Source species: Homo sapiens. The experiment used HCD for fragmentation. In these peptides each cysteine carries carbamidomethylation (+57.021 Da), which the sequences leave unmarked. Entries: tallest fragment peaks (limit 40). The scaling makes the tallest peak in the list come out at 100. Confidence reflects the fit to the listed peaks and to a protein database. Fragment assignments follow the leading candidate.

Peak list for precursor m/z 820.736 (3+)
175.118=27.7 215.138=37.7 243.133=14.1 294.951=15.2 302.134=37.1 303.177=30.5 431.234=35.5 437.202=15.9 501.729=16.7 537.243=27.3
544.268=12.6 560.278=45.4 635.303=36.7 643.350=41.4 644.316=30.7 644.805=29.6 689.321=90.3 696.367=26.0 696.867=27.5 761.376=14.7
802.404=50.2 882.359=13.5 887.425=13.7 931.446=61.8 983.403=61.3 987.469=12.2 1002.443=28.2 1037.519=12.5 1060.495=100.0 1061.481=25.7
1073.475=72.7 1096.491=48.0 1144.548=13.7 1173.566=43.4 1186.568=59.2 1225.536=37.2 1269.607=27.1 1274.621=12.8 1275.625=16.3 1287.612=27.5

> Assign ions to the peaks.
175.12 y1, 303.18 y2, 431.23 y3, 560.28 y4, 689.32 y5, 802.40 y6, 931.45 y7, 1060.50 y8, 1173.57 y9, 1274.62 y10, 643.35 b7, 887.43 b9, 1002.44 b10, 501.73 b10^2, 1073.48 b11, 537.24 b11^2, 1186.57 b12, 1287.61 b13, 644.32 b13^2, 1269.61 b13-18, 635.30 b13-18^2, 215.14 int LT, 243.13 int LE, 1275.63 y10 isotope

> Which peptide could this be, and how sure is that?
RTASGAVDEDALTLEELEEQQR
Confidence: 0.99